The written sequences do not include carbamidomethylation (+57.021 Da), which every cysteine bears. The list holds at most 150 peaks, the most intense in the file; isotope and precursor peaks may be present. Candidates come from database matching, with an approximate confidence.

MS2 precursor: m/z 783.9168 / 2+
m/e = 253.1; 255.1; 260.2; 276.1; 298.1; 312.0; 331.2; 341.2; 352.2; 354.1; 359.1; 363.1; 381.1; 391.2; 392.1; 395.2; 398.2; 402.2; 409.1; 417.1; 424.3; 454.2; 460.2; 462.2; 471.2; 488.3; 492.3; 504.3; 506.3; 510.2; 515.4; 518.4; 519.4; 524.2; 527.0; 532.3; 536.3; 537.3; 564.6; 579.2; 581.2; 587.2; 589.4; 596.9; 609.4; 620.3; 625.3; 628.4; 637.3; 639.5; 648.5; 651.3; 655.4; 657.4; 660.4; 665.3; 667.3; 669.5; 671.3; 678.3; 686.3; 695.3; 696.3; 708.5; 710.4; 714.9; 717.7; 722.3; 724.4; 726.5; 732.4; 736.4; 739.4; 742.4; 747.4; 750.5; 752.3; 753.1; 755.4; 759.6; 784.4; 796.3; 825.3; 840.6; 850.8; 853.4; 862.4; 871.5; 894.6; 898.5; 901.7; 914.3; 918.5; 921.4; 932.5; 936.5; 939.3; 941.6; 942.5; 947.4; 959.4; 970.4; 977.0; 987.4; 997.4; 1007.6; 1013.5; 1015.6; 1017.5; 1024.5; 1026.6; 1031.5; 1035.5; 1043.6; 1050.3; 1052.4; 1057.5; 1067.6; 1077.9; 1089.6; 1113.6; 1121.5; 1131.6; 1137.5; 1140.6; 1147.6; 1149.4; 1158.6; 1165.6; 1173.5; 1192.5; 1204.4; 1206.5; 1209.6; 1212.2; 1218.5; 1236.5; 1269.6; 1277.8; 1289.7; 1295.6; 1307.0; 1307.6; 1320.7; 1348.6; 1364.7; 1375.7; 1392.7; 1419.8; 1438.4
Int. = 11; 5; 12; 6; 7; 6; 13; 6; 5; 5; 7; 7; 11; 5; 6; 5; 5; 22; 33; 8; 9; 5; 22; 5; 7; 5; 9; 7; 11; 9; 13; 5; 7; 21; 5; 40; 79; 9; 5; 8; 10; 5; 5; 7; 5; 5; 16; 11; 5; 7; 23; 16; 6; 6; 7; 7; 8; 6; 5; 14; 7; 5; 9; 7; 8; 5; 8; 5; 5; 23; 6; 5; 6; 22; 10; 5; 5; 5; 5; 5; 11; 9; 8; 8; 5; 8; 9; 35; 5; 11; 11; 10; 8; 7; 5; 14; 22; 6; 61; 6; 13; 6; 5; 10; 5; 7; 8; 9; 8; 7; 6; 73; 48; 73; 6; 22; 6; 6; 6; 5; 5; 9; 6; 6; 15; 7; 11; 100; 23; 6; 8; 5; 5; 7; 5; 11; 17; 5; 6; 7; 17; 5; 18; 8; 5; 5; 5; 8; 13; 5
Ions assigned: 260.2 is y2 | 331.2 is y3 | 381.1 is a4 | 391.2 is b4-H2O | 402.2 is y4 | 409.1 is b4 | 506.3 is b5-H2O | 515.4 is y5 | 524.2 is b5 | 625.3 is b6 | 628.4 is y6 | 648.5 is y12 2+ | 678.3 is b7-H2O | 696.3 is b7 | 726.5 is y14 2+ | 742.4 is y7 | 825.3 is b8 | 853.4 is y8-H2O | 871.5 is y8 | 921.4 is b9-H2O | 939.3 is b9 | 942.5 is y9 | 1043.6 is y10 | 1052.4 is b10 | 1140.6 is y11-H2O | 1147.6 is b11-H2O | 1158.6 is y11 | 1165.6 is b11 | 1218.5 is b12-H2O | 1236.5 is b12 | 1289.7 is b13-H2O | 1295.6 is y12 | 1307.6 is b13 | 1392.7 is a14
Match: DGVHDTAENLLAALK
Probability correct: 99%
Molecular formula: C67H111N19O24
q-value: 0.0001
Measured neutral mass: 1565.819 Da

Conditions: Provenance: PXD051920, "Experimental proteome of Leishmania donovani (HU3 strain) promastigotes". The origin of the sample is Leishmania donovani. Deep proteome profiling of Leishmania donovani HU3 promastigotes used for proteogenomic re-annotation of the genome, including new protein-coding genes, N-terminal extensions and post-translational modifications. A single cultured sample was digested by different procedures (S-Trap or in-gel, trypsin or chymotrypsin) and analysed by LC-MS/MS; there are no experimental groups. Digestion: trypsin. The measurements were made on LTQ Orbitrap Velos. Fragment m/z values are accurate only to about 0.5.